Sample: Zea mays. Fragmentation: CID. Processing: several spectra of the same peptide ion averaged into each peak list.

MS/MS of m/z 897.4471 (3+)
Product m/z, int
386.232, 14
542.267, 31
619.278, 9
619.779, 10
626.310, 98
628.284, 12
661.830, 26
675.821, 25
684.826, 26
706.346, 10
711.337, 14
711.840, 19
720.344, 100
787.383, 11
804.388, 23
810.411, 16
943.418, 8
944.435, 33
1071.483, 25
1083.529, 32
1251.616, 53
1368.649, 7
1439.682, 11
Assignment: KAPDSSVEEQPSLAPAPAQSQADPAAK
P(correct): 90%
Modifications: none
Formula: C114H184N32O43
Explained intensity: 93%
Bonds covered: 8 of 26
Order not shown by the fragments: K1-E9, P11-S12, P15-A16, P17-Q19, S20-D23, P24-K27
Fragment ions: 720.344: b14++, 626.310: y13++, 1251.616: y13, 1083.529: y11, 542.267: y11++, 661.830: y14++, 684.826: b13++, 675.821: b13-H2O++, 1071.483: b10, 804.388: b16++, 711.840: b14-H2O++ isotope, 810.411: y17++, 386.232: y4, 711.337: b14-H2O++, 628.284: b12++, 787.383: y8, 1439.682: b14, 619.779: b12-H2O++ isotope, 619.278: b12-H2O++, 943.418: b9, 1368.649: b13